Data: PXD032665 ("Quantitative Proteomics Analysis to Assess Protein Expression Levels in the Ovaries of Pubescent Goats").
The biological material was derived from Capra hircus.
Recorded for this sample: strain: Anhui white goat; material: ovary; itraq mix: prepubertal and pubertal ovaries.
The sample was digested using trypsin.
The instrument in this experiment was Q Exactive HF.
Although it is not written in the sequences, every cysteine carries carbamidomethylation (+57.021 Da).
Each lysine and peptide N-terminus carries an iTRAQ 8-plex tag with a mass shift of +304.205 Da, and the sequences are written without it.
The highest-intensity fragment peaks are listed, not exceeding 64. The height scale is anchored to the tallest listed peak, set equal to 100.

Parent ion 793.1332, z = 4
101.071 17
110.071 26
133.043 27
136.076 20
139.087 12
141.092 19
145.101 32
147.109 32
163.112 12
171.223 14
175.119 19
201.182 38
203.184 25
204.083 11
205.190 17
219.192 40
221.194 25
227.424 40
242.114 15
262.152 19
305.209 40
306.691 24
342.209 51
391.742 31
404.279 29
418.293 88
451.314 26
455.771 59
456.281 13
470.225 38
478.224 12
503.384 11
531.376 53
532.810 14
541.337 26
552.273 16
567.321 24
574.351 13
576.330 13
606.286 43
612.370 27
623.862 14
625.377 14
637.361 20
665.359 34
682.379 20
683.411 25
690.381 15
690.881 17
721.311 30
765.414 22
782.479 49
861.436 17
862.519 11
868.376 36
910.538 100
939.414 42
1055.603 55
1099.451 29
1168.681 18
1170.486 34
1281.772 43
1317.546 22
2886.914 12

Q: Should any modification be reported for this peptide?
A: No.

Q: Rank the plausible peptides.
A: VHAAVQPGSLDSESGIFACAFDQSESR
Conf.: secure

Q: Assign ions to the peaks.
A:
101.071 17 imm Q
110.071 26 imm H
133.043 27 imm C(cam)
136.076 20 none
139.087 12 none
141.092 19 none
145.101 32 none
147.109 32 none
163.112 12 none
171.223 14 none
175.119 19 y1
201.182 38 none
203.184 25 none
204.083 11 none
205.190 17 none
219.192 40 none
221.194 25 none
227.424 40 none
242.114 15 internal PGS
262.152 19 y2
305.209 40 cleaved tag
306.691 24 b3^2
342.209 51 b4^2
391.742 31 b5^2
404.279 29 b1
418.293 88 none
451.314 26 none
455.771 59 b6^2
456.281 13 none
470.225 38 internal PGSLD
478.224 12 y4
503.384 11 none
531.376 53 none
532.810 14 b8^2
541.337 26 b2
552.273 16 none
567.321 24 b9-18^2
574.351 13 none
576.330 13 b9^2
606.286 43 y5
612.370 27 b3
623.862 14 b10-18^2
625.377 14 none
637.361 20 none
665.359 34 none
682.379 20 none
683.411 25 b4
690.381 15 b11^2
690.881 17 b11^2 iso1
721.311 30 y6
765.414 22 none
782.479 49 b5
861.436 17 b15-18^2
862.519 11 none
868.376 36 y7
910.538 100 b6
939.414 42 y8
1055.603 55 none
1099.451 29 y9
1168.681 18 none
1170.486 34 y10
1281.772 43 none
1317.546 22 y11
2886.914 12 none

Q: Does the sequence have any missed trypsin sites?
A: None.